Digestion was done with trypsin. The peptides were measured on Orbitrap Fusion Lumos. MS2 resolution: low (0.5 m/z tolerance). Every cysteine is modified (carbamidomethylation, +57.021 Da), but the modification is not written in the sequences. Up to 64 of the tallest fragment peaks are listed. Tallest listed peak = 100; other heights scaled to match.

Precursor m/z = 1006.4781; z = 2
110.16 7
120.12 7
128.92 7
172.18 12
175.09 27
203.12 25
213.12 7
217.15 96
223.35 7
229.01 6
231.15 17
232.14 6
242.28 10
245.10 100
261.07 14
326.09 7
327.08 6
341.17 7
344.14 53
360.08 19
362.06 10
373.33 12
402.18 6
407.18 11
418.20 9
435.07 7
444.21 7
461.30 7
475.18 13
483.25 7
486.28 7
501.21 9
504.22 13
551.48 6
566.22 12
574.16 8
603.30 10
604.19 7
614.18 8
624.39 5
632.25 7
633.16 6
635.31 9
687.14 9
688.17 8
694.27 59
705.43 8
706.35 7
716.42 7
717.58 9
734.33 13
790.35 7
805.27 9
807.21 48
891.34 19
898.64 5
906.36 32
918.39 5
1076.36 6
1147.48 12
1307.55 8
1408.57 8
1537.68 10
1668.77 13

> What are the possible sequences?
MIVMETCAGLVLGAMMER [99%]

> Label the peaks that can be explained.
245.10 b2, 217.15 a2, 694.27 y6, 344.14 b3, 807.21 y7, 906.36 y8, 175.09 y1, 475.18 b4, 1668.77 y15, 566.22 y4, 1147.48 y11, 1537.68 y14, 418.20 y3-17, 687.14 b6-18, 501.21 y9-18^2+, 574.16 y11^2+, 1408.57 y13, 705.43 b6, 1307.55 y12, 435.07 y3, 790.35 y7-17, 326.09 b3-18, 918.39 b8-18

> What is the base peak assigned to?
For m/z 245.10, the assignment is b2: the first 2 residues (MI), charge 1+.

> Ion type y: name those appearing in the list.
y1, y3, y4, y6, y7, y8, y11, y12, y13, y14 and y15.

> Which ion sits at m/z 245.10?
m/z 245.10 corresponds to b2, i.e. the first 2 residues (MI), charge 1+.